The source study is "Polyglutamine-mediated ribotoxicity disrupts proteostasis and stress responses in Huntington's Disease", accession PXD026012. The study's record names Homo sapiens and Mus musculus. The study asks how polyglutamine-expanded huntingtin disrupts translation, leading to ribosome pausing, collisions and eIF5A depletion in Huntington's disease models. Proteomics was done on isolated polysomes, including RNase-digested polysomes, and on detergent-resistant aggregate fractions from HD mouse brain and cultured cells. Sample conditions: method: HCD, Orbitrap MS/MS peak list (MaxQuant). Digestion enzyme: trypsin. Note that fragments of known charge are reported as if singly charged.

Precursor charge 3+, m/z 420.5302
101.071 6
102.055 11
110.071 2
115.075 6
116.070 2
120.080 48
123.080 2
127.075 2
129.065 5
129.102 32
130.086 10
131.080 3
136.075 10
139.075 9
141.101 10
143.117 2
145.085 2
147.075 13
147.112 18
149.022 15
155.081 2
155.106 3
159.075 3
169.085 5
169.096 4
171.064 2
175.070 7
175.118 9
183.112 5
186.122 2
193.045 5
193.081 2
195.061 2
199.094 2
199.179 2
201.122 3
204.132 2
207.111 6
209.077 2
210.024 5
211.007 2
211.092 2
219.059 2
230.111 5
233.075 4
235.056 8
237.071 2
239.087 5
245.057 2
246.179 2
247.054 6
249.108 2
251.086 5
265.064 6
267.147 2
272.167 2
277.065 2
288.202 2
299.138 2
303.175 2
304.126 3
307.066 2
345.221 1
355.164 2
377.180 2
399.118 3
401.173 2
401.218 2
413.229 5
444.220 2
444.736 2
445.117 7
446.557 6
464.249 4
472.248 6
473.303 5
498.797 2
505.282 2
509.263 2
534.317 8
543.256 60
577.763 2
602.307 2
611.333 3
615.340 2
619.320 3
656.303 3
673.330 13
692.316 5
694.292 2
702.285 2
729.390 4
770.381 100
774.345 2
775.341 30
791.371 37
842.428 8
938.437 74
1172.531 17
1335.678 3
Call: SSFFGDRGSGSR
Confidence: 0.99
Other contenders: none
Formula: C52H78N18O19
Theoretical neutral mass: 1258.5691 Da
Mass error: -0.2 ppm
Bond coverage: 6 of 11
Protein's organism: Mus musculus
Order not shown by the fragments: G5-D6, R7-S11
Ions assigned: y1 = 175.118, y6 = 619.320, y8 = 791.371, y9 = 938.437, y10++ = 543.256, y11 = 1172.531, b2 = 175.070, y8-NH3 = 774.345, y11-H2O++ = 577.763, b3-H2O = 304.126, a2 = 147.075, immonium F = 120.080